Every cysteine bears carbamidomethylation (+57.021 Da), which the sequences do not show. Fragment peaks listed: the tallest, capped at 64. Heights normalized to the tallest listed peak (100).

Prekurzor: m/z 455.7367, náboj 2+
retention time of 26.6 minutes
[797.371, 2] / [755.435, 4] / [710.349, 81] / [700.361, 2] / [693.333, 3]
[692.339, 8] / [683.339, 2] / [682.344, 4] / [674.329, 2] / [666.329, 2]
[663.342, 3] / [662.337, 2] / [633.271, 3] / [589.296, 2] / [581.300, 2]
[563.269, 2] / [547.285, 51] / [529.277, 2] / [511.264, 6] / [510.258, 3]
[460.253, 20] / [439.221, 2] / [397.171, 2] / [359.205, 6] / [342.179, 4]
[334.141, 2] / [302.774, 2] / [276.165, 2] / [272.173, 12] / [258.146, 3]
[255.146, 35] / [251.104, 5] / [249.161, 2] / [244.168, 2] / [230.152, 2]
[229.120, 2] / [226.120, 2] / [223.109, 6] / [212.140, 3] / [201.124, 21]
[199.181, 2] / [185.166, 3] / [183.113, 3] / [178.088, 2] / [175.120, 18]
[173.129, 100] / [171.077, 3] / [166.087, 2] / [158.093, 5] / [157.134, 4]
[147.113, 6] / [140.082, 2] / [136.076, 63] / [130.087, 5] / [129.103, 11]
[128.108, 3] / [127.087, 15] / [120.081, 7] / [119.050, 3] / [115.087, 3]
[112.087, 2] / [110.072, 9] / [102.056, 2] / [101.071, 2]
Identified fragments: 112.087: imm R-NH3; 136.076: imm Y; 158.093: y_1-NH3; 173.129: a_2; 175.120: y_1; 183.113: b_2-H2O; 201.124: b_2; 223.109: int(YS-CO); 251.104: int(YS); 255.146: y_2-NH3; 272.173: y_2; 342.179: y_3-NH3; 359.205: y_3; 460.253: y_4; 529.277: y_5-H2O; 547.285: y_5; 692.339: y_6-H2O; 710.349: y_6
Likeliest peptide: SLYSTSPR [near certain, 99%]
Mods: none
Error: +3.6 ppm
Share of listed intensity explained: 75%
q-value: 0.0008
Precursor neutral mass: 909.459 Da
Residues the ladder does not order: S1-L2

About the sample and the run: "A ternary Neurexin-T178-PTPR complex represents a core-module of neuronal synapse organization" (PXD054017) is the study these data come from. Organisms in this study: Mus musculus and Rattus norvegicus. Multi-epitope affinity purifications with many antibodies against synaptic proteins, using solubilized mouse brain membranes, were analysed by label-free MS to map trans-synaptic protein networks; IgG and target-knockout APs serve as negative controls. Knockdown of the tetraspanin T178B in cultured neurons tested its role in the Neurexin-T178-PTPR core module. Enzyme: trypsin. Precursors were fragmented using HCD.